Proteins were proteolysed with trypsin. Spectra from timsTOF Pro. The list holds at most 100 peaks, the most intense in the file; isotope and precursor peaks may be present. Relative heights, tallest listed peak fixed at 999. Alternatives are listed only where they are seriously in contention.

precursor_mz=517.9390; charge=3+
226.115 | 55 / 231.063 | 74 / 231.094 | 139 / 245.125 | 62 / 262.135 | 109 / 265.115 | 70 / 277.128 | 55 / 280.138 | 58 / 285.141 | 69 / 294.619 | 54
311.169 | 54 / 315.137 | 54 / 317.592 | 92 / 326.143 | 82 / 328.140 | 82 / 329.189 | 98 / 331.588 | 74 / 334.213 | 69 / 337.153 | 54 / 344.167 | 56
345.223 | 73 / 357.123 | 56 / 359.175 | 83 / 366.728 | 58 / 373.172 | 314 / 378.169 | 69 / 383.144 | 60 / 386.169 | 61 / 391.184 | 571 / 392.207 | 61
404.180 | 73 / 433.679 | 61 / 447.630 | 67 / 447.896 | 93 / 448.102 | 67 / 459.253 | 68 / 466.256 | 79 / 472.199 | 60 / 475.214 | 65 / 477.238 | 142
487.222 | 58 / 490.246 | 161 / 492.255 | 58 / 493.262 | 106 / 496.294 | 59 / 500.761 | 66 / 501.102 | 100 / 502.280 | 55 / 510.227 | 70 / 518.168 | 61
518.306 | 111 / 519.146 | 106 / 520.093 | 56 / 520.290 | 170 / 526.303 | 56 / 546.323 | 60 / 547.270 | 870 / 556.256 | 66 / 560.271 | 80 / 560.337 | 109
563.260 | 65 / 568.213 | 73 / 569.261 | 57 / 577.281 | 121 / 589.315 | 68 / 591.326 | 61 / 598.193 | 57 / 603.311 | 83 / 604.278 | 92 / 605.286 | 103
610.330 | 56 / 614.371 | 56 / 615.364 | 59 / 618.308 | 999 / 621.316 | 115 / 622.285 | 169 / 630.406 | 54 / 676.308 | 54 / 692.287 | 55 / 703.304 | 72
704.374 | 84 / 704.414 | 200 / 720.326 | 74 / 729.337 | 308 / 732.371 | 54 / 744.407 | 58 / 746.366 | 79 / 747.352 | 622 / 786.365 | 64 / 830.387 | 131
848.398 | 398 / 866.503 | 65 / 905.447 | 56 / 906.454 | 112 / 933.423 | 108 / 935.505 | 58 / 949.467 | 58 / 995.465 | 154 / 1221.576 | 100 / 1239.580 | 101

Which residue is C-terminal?
K (lysine).

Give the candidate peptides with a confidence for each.
1. IAKPFFTEAGVEDK: high

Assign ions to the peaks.
262.135 is y2; 373.172 is y3-H2O; 391.184 is y3; 490.246 is y4; 520.290 is internal-KPFF; 547.270 is y5; 563.260 is y10-NH3^2; 618.308 is y6; 622.285 is internal-PFFTE; 704.414 is b6; 729.337 is y7-H2O; 747.352 is y7; 830.387 is y8-H2O; 848.398 is y8; 995.465 is y9; 1221.576 is y11-H2O; 1239.580 is y11

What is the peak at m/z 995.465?
m/z 995.465, ion y9, the last 9 residues (FTEAGVEDK), charge 1+.

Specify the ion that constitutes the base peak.
Identity of m/z 618.308: y6 - the last 6 residues (AGVEDK), charge 1+.